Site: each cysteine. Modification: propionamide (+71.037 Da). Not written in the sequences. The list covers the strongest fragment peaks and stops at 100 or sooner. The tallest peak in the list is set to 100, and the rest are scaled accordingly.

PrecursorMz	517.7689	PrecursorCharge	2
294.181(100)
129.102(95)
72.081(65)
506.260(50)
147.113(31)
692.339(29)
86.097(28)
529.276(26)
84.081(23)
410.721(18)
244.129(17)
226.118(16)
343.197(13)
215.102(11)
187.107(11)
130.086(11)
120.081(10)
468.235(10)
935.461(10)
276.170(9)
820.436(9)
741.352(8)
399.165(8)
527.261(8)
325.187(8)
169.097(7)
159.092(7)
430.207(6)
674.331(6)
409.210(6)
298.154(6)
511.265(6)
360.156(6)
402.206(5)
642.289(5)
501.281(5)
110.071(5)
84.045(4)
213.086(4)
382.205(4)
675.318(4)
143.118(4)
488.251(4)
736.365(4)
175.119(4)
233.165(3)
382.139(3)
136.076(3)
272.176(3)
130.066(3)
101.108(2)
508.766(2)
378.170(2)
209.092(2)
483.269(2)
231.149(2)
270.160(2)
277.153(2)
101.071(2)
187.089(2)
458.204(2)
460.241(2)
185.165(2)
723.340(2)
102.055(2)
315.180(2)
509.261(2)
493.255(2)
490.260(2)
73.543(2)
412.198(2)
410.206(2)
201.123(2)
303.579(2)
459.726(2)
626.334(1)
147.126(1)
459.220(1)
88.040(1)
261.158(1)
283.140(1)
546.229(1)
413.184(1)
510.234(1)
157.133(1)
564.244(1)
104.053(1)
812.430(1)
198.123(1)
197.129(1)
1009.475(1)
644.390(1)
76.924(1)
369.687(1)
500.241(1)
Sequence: VDKWPDFK (99%)
Modified residues: none; Formula: C50H71N11O13; Precursor error: -0.0 ppm; Bonds covered: 7 of 7; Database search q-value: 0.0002; Precursor neutral mass: 1033.523 Da; Residues the ladder does not order: none
What each peak is: y1 = 147.113; y2 = 294.181; y3 = 409.210; y4 = 506.260; y5 = 692.339; y6 = 820.436; y6++ = 410.721; y7 = 935.461; y7++ = 468.235; b2 = 215.102; b3 = 343.197; b4 = 529.276; b5 = 626.334; b6 = 741.352; y1-H2O = 129.102; y1-NH3 = 130.086; y2-H2O = 276.170; y2-NH3 = 277.153; y4-H2O = 488.251; y5-H2O = 674.331; y5-NH3 = 675.318; y6-NH3++ = 402.206; y7-NH3++ = 459.726; b3-H2O = 325.187; b4-H2O = 511.265; b6-H2O = 723.340; a2 = 187.107; a4 = 501.281; precursor-H2O++ = 508.766; internal PD = 213.086; internal DK = 244.129; internal KW = 315.180; internal PDF = 360.156; internal WPD = 399.165; internal DKW = 430.207; internal DKWP = 527.261; V immonium = 72.081; K-NH3 immonium = 84.081; D immonium = 88.040; K immonium = 101.108; F immonium = 120.081; W immonium = 159.092

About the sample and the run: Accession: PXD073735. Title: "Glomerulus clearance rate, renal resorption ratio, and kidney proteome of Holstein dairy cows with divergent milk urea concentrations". Material from Bos taurus was analysed. Kidney cortex and medulla powder was lysed, separated by SDS-PAGE, and each lane cut into 10 slices for in-gel trypsin digestion. Peptides were run on EASY-nLC 1200 C18 nanoLC with a Q Exactive HF Orbitrap; slice data merged per animal. Experimental condition: strain: German Holstein; material: kidney cortex and medulla; medium: total mixed ration, 15% crude protein. Peptides were produced with trypsin as the protease. Mass spectrometer used: Q Exactive HF.